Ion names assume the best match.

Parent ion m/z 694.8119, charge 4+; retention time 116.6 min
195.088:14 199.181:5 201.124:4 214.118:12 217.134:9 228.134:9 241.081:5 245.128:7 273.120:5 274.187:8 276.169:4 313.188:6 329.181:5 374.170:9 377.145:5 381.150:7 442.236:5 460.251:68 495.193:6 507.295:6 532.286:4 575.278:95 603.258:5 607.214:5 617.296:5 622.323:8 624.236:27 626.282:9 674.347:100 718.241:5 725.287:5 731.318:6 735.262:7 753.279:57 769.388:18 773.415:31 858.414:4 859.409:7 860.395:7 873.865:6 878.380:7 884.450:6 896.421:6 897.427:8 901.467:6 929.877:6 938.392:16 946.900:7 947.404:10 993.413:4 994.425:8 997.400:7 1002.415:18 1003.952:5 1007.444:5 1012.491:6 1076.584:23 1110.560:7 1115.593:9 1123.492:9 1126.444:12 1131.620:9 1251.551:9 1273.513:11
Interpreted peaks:
y6 674.347
y5 575.278
y4 460.251
b7 753.279
y7 773.415
b6 624.236
b17++ 1002.415
b16++ 938.392
b2 195.088
b10 1126.444
b11 1273.513
int QV 228.134
int EPF 374.170
int PF-CO 217.134
b7-H2O 735.262
b9 997.400
int PF 245.128
b4 381.150
y8 901.467
b16-NH3++ 929.877
b15++ 873.865
y8-NH3 884.450
b5 495.193
y17++ 1012.491
y2-NH3 273.120
y4-H2O 442.236
a7 725.287
b6-NH3 607.214
b7++ 377.145
b17-H2O++ 993.413
int FK 276.169
Top hit: GHGENEEPFEFKTDEEQVVDGLDR
Conf.: 99%
Mods: none | Calculated mass: 2775.2260 Da | Mass error: -2.7 ppm | Explained intensity: 70%

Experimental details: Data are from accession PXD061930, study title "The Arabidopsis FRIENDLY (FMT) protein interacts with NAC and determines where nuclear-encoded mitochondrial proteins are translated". The biological material was derived from Arabidopsis thaliana. Sample details: material: seedlings; time: 8 days growth, 6 h biotin labelling; medium: liquid medium; extract: streptavidin-purified biotinylated proteins, on-bead trypsin digest. The peptides result from digestion with trypsin. Instrument: Q Exactive Plus.